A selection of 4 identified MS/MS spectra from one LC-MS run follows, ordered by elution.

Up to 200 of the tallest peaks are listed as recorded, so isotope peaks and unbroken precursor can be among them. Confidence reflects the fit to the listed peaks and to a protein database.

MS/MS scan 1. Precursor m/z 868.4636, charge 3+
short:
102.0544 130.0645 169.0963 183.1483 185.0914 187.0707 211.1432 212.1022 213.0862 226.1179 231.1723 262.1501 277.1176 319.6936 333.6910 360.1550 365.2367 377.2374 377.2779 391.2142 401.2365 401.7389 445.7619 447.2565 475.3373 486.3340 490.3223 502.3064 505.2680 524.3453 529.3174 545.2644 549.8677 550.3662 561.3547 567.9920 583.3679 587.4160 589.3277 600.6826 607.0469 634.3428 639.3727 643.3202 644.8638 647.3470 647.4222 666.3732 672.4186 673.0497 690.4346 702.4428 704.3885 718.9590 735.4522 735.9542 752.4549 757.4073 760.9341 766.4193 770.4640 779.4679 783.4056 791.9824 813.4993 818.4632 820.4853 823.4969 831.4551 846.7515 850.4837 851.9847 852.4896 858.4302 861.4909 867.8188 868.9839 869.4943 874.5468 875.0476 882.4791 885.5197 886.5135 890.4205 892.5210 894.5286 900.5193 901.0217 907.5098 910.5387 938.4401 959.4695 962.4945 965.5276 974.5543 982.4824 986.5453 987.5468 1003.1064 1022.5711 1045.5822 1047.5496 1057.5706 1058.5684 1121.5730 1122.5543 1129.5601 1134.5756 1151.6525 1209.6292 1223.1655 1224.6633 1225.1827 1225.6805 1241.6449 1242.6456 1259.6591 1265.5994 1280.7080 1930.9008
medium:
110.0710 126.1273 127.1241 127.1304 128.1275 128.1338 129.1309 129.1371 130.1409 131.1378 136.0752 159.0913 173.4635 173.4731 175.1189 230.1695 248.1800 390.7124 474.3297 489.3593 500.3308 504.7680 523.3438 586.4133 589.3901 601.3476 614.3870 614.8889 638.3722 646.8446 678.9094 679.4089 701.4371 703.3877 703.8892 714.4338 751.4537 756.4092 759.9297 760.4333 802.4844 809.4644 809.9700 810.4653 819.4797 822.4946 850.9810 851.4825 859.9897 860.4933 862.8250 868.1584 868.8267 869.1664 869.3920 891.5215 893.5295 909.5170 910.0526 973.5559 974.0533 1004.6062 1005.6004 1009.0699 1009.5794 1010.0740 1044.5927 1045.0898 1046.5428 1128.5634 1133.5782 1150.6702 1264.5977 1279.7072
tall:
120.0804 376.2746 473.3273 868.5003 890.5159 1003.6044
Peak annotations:
102.0544 imm(E)
120.0804 imm(F)
126.1273 reporter
127.1241 reporter
127.1304 reporter
128.1275 reporter
128.1338 reporter
129.1309 reporter
129.1371 reporter
130.1409 reporter
131.1378 reporter
230.1695 cleaved tag
231.1723 cleaved tag 13C
376.2746 y_1
377.2374 b_1
377.2779 y_1 13C
473.3273 y_2
474.3297 y_2 13C
475.3373 y_2 13C2
490.3223 b_2
586.4133 y_3
587.4160 y_3 13C
589.3901 b_3
690.4346 b_4
701.4371 y_4
702.4428 y_4 13C
802.4844 y_5
819.4797 b_5
820.4853 b_5 13C
885.5197 y_6-CH4SO
890.5159 b_6
891.5215 b_6 13C
892.5210 b_6 13C2
1003.6044 b_7
1004.6062 b_7 13C
1046.5428 y_7-H2O
1047.5496 y_7-H2O 13C
1057.5706 y_8-CH4SO
1058.5684 y_8-CH4SO 13C
1121.5730 y_8
1150.6702 b_8
1259.6591 y_10-CH4SO
1279.7072 b_9
1280.7080 b_9 13C
Top hit: (tmt)-FIVTEALFETTGDM(ox)TDLPK(tmt) with an M+1 precursor
Conf.: 0.99
Other possibilities: none in contention
Formula: C112[13C]8H190N22[15N]2O37S; Theoretical neutral mass: 2601.3654 Da; Matched intensity: 36%

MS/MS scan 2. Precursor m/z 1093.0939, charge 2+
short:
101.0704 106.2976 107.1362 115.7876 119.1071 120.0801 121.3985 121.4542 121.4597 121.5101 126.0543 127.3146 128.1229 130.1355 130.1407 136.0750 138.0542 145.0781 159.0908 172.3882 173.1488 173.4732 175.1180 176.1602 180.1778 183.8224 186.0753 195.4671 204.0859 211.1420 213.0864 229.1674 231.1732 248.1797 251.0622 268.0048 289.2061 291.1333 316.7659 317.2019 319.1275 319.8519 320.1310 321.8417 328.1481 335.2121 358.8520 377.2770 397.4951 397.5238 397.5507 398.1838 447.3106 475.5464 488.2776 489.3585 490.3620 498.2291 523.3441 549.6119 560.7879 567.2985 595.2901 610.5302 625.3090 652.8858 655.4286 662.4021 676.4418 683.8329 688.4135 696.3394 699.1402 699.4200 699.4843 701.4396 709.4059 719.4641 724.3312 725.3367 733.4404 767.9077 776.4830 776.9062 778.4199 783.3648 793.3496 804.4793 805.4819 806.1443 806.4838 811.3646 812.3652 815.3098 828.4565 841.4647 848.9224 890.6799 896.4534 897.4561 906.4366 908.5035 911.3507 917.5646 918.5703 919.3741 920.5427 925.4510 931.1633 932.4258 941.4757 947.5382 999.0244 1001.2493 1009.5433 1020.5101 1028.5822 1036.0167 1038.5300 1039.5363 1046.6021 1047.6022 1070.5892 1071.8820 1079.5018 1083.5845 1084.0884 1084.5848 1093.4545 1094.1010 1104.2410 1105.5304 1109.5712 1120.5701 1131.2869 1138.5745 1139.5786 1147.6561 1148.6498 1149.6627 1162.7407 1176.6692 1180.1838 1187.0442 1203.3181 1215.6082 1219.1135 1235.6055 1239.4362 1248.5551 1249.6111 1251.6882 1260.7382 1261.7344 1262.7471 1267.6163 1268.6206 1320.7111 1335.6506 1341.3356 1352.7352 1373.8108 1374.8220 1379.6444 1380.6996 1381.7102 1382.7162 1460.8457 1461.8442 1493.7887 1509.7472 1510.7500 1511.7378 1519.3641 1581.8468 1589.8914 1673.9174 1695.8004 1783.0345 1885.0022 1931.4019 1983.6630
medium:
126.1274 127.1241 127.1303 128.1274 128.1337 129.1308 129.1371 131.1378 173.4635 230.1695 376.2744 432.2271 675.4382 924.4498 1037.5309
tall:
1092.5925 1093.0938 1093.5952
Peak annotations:
126.1274 reporter
127.1241 reporter
127.1303 reporter
128.1229 reporter
128.1274 reporter
128.1337 reporter
129.1308 reporter
129.1371 reporter
130.1355 reporter
130.1407 reporter
131.1378 reporter
136.0750 imm(Y)
159.0908 imm(W)
230.1695 cleaved tag
231.1732 cleaved tag 13C
289.2061 a_1
317.2019 b_1
376.2744 y_1
377.2770 y_1 13C
432.2271 b_2
489.3585 y_2
490.3620 y_2 13C
567.2985 a_3
595.2901 b_3
675.4382 y_3
676.4418 y_3 13C
696.3394 a_4
724.3312 b_4
725.3367 b_4 13C
783.3648 a_5
793.3496 b_5-H2O
804.4793 y_4
805.4819 y_4 13C
806.4838 y_4 13C2
811.3646 b_5
812.3652 b_5 13C
896.4534 a_6
897.4561 a_6 13C
906.4366 b_6-H2O
917.5646 y_5
918.5703 y_5 13C
924.4498 b_6
925.4510 b_6 13C
1009.5433 a_7
1028.5822 y_6-H2O
1037.5309 b_7
1038.5300 b_7 13C
1039.5363 b_7 13C2
1046.6021 y_6
1047.6022 y_6 13C
1083.5845 p-H2O 2+
1084.0884 p-H2O 2+ 13C
1084.5848 p-H2O 2+ 13C2
1092.5925 p 2+
1093.0938 p 2+ 13C
1093.5952 p 2+ 13C2
1094.1010 p 2+ 13C3
1120.5701 b_8-H2O
1138.5745 b_8
1139.5786 b_8 13C
1147.6561 y_7
1148.6498 y_7 13C
1149.6627 y_7 13C2
1249.6111 b_9-H2O
1260.7382 y_8
1261.7344 y_8 13C
1262.7471 y_8 13C2
1267.6163 b_9
1268.6206 b_9 13C
1373.8108 y_9
1374.8220 y_9 13C
1380.6996 b_10
1381.7102 b_10 13C
1382.7162 b_10 13C2
1460.8457 y_10
1461.8442 y_10 13C
1509.7472 b_11
1510.7500 b_11 13C
1589.8914 y_11
Top hit: (tmt)-SDYESLLTEIEWLK(tmt) with an M+1 precursor
Conf.: 0.99
Other possibilities: none in contention
Formula: C95[13C]8H160N18[15N]2O31; Theoretical neutral mass: 2183.1767 Da; Matched intensity: 78%

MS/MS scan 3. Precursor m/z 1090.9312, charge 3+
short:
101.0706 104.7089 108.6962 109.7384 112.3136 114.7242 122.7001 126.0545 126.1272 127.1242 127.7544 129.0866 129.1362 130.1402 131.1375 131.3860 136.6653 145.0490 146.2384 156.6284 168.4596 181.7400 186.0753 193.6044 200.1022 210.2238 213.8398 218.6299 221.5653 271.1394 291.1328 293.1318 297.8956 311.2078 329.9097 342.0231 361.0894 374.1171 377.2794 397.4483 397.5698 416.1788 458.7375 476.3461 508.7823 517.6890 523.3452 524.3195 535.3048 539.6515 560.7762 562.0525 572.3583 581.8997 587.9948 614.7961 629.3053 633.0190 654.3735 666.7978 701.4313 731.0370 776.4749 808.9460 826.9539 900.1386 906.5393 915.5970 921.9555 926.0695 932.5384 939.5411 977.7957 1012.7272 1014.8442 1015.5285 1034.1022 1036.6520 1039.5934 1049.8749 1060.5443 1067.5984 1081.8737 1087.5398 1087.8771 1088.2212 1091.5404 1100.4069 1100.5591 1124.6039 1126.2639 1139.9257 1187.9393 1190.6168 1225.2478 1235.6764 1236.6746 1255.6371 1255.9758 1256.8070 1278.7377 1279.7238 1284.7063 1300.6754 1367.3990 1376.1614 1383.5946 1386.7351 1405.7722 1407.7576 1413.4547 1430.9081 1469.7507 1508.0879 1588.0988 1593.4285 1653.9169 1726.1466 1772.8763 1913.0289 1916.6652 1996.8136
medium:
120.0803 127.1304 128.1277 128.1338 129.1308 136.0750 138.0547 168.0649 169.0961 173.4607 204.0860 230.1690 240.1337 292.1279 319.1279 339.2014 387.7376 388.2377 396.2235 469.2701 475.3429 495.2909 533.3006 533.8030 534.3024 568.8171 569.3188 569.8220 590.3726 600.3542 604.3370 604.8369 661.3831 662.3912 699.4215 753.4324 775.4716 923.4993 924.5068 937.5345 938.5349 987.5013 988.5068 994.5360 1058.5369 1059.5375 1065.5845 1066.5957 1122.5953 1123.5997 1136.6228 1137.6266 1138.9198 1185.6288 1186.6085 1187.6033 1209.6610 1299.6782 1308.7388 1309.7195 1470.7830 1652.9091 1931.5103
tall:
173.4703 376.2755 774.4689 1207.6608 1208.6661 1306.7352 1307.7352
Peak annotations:
101.0706 imm(Q)
120.0803 imm(F)
126.1272 reporter
127.1242 reporter
127.1304 reporter
128.1277 reporter
128.1338 reporter
129.1308 reporter
129.1362 reporter
130.1402 reporter
131.1375 reporter
136.0750 imm(Y)
230.1690 cleaved tag
240.1337 int PAA
271.1394 int QAA
339.2014 int AAVP
376.2755 y_1
377.2794 y_1 13C
396.2235 int PAAVG
475.3429 y_2
476.3461 y_2 13C
495.2909 int PAAVGV
572.3583 y_3-H2O
590.3726 y_3
661.3831 b_4
662.3912 b_4 13C
753.4324 y_4
774.4689 b_5
775.4716 b_5 13C
776.4749 b_5 13C2
923.4993 y_6-CH4SO
924.5068 y_6-CH4SO 13C
937.5345 b_6
938.5349 b_6 13C
939.5411 b_6 13C2
987.5013 y_6
988.5068 y_6 13C
994.5360 y_7-CH4SO
1058.5369 y_7
1059.5375 y_7 13C
1060.5443 y_7 13C2
1065.5845 b_7
1066.5957 b_7 13C
1067.5984 b_7 13C2
1122.5953 y_8-CH4SO
1123.5997 y_8-CH4SO 13C
1124.6039 y_8-CH4SO 13C2
1136.6228 b_8
1137.6266 b_8 13C
1186.6085 y_8
1187.6033 y_8 13C
1207.6608 b_9
1208.6661 b_9 13C
1209.6610 b_9 13C2
1235.6764 y_9-CH4SO
1236.6746 y_9-CH4SO 13C
1278.7377 a_10
1299.6782 y_9
1300.6754 y_9 13C
1306.7352 b_10
1307.7352 b_10 13C
1308.7388 b_10 13C2
Top hit: (tmt)-GLNFIYQAAVPAAVGVGLLQASM(ox)YDVK(tmt) with an M+1 precursor
Conf.: 0.90
Other possibilities: none in contention
Formula: C145[13C]8H243N33[15N]2O41S; Theoretical neutral mass: 3268.7936 Da; Matched intensity: 46%

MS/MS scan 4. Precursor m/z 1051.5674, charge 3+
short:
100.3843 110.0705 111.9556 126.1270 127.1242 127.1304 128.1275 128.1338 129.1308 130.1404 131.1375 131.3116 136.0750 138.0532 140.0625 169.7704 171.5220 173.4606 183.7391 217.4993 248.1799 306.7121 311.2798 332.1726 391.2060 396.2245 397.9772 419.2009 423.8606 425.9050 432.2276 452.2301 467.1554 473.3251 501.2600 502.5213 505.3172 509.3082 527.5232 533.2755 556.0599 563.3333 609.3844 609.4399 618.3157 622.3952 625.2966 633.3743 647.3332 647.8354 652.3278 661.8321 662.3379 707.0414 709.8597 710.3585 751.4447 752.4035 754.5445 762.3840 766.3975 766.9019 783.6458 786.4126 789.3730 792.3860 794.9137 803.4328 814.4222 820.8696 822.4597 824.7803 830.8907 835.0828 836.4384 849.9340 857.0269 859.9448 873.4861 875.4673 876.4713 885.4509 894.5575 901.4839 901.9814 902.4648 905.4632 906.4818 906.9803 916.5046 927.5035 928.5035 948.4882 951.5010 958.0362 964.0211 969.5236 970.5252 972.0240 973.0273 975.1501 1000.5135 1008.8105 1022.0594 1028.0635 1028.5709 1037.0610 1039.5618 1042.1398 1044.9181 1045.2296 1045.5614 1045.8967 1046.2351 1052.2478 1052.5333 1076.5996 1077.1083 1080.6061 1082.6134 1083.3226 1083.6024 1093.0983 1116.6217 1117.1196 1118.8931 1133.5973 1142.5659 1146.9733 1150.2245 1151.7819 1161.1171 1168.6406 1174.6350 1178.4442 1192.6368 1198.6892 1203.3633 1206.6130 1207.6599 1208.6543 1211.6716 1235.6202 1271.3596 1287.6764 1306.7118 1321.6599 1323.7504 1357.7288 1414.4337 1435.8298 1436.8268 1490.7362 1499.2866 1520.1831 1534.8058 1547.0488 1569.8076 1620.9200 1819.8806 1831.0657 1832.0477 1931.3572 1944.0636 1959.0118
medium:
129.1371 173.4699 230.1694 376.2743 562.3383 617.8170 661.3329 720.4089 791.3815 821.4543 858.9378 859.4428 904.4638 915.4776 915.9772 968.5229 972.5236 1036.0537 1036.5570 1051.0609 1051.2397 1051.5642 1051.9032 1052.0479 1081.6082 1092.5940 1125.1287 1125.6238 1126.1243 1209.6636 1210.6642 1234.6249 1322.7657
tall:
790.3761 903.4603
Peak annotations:
110.0705 imm(H)
126.1270 reporter
127.1242 reporter
127.1304 reporter
128.1275 reporter
128.1338 reporter
129.1308 reporter
129.1371 reporter
130.1404 reporter
131.1375 reporter
230.1694 cleaved tag
332.1726 int PPH
376.2743 y_1
396.2245 int PIGQ
419.2009 int PPHS
432.2276 b_2
505.3172 y_2
509.3082 int PIGQL
533.2755 b_3
562.3383 y_3
617.8170 b_9 2+
618.3157 b_9 2+ 13C
622.3952 int PIGQLI
633.3743 y_4
652.3278 b_10-H2O 2+
661.3329 b_4
662.3379 b_4 13C
709.8597 b_11 2+
710.3585 b_11 2+ 13C
720.4089 y_5
762.3840 a_5
766.3975 b_12 2+
766.9019 b_12 2+ 13C
790.3761 b_5
791.3815 b_5 13C
792.3860 b_5 13C2
794.9137 b_13 2+
821.4543 y_6
822.4597 y_6 13C
849.9340 b_14-H2O 2+
858.9378 b_14 2+
859.4428 b_14 2+ 13C
859.9448 b_14 2+ 13C2
875.4673 a_6
876.4713 a_6 13C
885.4509 b_6-H2O
903.4603 b_6
904.4638 b_6 13C
905.4632 b_6 13C2
906.4818 b_15-H2O 2+
906.9803 b_15-H2O 2+ 13C
915.4776 b_15 2+
915.9772 b_15 2+ 13C
951.5010 y_7-NH3
968.5229 y_7
969.5236 y_7 13C
970.5252 y_7 13C2
972.0240 b_16 2+
972.5236 a_7
1000.5135 b_7
1028.0635 y_17 2+
1028.5709 y_17 2+ 13C
1036.0537 b_17 2+
1036.5570 b_17 2+ 13C
1037.0610 b_17 2+ 13C2
1045.2296 p-H2O 3+
1045.5614 p-H2O 3+ 13C
1045.8967 p-H2O 3+ 13C2
1046.2351 p-H2O 3+ 13C3
1051.2397 p 3+
1076.5996 y_18 2+
1077.1083 y_18 2+ 13C
1081.6082 y_8
1082.6134 y_8 13C
1092.5940 b_18 2+
1093.0983 b_18 2+ 13C
1116.6217 y_19-NH3 2+
1117.1196 y_19-NH3 2+ 13C
1125.1287 y_19 2+
1125.6238 y_19 2+ 13C
1126.1243 y_19 2+ 13C2
1192.6368 y_9-NH3
1209.6636 y_9
1210.6642 y_9 13C
1211.6716 y_9 13C2
1234.6249 b_9
1235.6202 b_9 13C
1321.6599 b_10
1435.8298 y_11
1436.8268 y_11 13C
1620.9200 y_13
1831.0657 y_15
Top hit: (tmt)-SDTQEIPPHSPIGQLIQLFTSAGEK(tmt) with an M+1 precursor
Conf.: 0.99
Other possibilities: none in contention
Formula: C135[13C]8H229N33[15N]2O44; Theoretical neutral mass: 3150.6967 Da; Matched intensity: 67%

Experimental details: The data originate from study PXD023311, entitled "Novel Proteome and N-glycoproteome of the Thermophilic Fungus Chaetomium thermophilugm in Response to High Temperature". Sample: Thermochaetoides thermophila. The protein sample was treated with trypsin for digestion. Fragmentation by HCD; spectra measured on Q Exactive Plus.